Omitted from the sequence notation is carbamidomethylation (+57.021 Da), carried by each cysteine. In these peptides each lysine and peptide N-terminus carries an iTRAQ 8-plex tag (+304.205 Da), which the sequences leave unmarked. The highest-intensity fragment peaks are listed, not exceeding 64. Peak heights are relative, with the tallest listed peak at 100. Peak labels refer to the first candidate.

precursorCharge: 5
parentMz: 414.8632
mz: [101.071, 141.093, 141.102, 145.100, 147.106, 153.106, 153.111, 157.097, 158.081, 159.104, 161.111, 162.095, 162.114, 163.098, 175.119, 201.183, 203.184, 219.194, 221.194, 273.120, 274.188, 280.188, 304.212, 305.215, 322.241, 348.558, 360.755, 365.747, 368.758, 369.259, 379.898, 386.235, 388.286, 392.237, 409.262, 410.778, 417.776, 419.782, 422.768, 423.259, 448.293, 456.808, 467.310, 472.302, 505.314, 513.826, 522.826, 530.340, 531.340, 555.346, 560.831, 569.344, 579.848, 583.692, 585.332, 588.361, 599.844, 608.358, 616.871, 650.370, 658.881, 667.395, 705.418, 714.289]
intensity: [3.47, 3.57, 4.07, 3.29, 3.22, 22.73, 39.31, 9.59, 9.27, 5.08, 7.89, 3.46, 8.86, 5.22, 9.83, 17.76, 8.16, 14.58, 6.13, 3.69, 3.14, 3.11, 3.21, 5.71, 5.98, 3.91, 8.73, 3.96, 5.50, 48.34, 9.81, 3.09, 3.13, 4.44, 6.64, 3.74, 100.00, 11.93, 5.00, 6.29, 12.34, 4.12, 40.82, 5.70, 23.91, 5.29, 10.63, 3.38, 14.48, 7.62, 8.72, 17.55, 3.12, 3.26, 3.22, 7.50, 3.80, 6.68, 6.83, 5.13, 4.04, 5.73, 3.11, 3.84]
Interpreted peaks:
175.119	y1
304.212	y2++
360.755	y3++
417.776	y4++
467.310	y5++
531.340	y6++
588.361	y7++
616.871	y8++
667.395	y9++
369.259	b1++
419.782	b2++
448.293	b3++
505.314	b4++
569.344	b5++
409.262	y4-NH3++
522.826	y6-NH3++
579.848	y7-NH3++
608.358	y8-NH3++
658.881	y9-NH3++
410.778	b2-H2O++
560.831	b5-NH3++
273.120	TGN internal
101.071	Q immonium
305.215	whole tag
Interpretation: KTGNQVNLKR
Probability correct: 99%
PTMs: only the fixed ones | Calculated mass: 2069.2837 Da | Mass error: -2.0 ppm | Bond coverage: 9 of 9 | Precursor neutral mass: 2069.280 Da

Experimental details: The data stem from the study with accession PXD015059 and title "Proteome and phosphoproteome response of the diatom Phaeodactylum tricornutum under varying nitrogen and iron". The material is from Phaeodactylum tricornutum. The diatom Phaeodactylum tricornutum was grown under varying iron levels over a diel cycle, or under short-term nitrogen changes with different nitrogen sources. The proteome and phosphoproteome were profiled with iTRAQ labelling to find phosphorylation changes tied to nutrient status. Recorded for this sample: material: cells; fraction: fraction 1. The experiment used LTQ Orbitrap Velos as its mass spectrometer.